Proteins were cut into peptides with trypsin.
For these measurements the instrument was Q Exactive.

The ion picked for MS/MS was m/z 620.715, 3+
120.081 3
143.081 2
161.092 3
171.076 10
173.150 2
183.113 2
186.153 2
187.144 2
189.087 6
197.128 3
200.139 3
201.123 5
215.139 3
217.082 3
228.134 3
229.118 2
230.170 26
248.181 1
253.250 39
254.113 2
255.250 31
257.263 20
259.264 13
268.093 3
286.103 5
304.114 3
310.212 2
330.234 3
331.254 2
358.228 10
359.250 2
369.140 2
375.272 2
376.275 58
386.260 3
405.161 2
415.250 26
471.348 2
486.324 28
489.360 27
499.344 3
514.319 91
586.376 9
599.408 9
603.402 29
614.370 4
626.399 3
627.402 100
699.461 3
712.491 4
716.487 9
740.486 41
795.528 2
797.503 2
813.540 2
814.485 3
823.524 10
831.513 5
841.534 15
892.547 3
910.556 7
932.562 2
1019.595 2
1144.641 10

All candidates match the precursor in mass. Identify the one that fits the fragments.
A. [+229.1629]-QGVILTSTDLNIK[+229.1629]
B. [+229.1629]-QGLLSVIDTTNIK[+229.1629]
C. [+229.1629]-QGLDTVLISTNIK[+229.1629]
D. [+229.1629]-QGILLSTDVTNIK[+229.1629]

It's A: [+229.1629]-QGVILTSTDLNIK[+229.1629]. Matched b and y fragment ions: 14 for A, 5 for B, 5 for C and 7 for D.

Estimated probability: 99%
What each peak is: 376.275 -> y(1); 489.360 -> y(2); 603.402 -> y(3); 716.487 -> y(4); 831.513 -> y(5); 932.562 -> y(6); 1019.595 -> y(7); 358.228 -> b(1); 415.250 -> b(2); 514.319 -> b(3); 627.402 -> b(4); 740.486 -> b(5); 841.534 -> b(6); 1144.641 -> b(9); 359.250 -> y(1)-NH3; 471.348 -> y(2)-H2O; 586.376 -> y(3)-NH3; 699.461 -> y(4)-NH3; 814.485 -> y(5)-NH3; 823.524 -> b(6)-H2O; 910.556 -> b(7)-H2O; 330.234 -> a(1); 486.324 -> a(3); 599.408 -> a(4); 712.491 -> a(5); 813.540 -> a(6); 161.092 -> int TS-CO; 171.076 -> int TS-H2O; 187.144 -> int LT-CO; 189.087 -> int TS; 197.128 -> int LT-H2O; 200.139 -> int LN-CO; 201.123 -> int DL-CO; 215.139 -> int LT; 217.082 -> int TD; 228.134 -> int LN; 229.118 -> int DL; 286.103 -> int STD-H2O; 304.114 -> int STD; 405.161 -> int TSTD; 230.170 -> whole tag